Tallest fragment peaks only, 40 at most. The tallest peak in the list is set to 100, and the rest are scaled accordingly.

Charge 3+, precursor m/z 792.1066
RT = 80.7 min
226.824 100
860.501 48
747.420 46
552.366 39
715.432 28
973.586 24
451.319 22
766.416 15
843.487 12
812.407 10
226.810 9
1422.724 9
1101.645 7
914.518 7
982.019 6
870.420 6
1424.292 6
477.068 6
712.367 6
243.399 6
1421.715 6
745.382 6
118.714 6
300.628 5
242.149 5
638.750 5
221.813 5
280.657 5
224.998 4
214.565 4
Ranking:
#1 (tmtpro)-LAEEILQGTSNAQYTK(tmtpro) | 0.99
Modifications: a TMTpro tag on the N-terminus and a TMTpro tag on K16 | Chemical formula: C92[13C]14H174N22[15N]4O34 | Precursor mass error: -2.4 ppm | Explained intensity: 51% | Bond coverage: 9 of 15 | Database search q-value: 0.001 | Protein match: Chemotaxis protein (Bd0121, Q6MRG4) | Residues: 141-156 | Order not fixed by the main ion series: L1-E4, G8-N11
Matched peaks:
226.824 100 (?)
860.501 48 (b(5))
747.420 46 (b(4))
552.366 39 (y(2))
715.432 28 (y(3))
973.586 24 (b(6))
451.319 22 (y(1))
766.416 15 (?)
843.487 12 (y(4))
812.407 10 (?)
226.810 9 (?)
1422.724 9 (?)
1101.645 7 (b(7))
914.518 7 (y(5))
982.019 6 (?)
870.420 6 (?)
1424.292 6 (?)
477.068 6 (?)
712.367 6 (?)
243.399 6 (?)
1421.715 6 (?)
745.382 6 (?)
118.714 6 (?)
300.628 5 (?)
242.149 5 (LQ internal)
638.750 5 (?)
221.813 5 (?)
280.657 5 (?)
224.998 4 (?)
214.565 4 (?)

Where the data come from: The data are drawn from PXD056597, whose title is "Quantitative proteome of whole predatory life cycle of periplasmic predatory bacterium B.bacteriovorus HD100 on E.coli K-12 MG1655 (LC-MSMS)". The sample analysed here came from Bdellovibrio bacteriovorus HD100. Recorded for this sample: strain: HD100 and K-12 MG1655; material: cell pellet; genotype: wild type; medium: Ca/HEPES buffer. Proteins were subjected to digestion with trypsin. Instrument of acquisition: Orbitrap Fusion Lumos.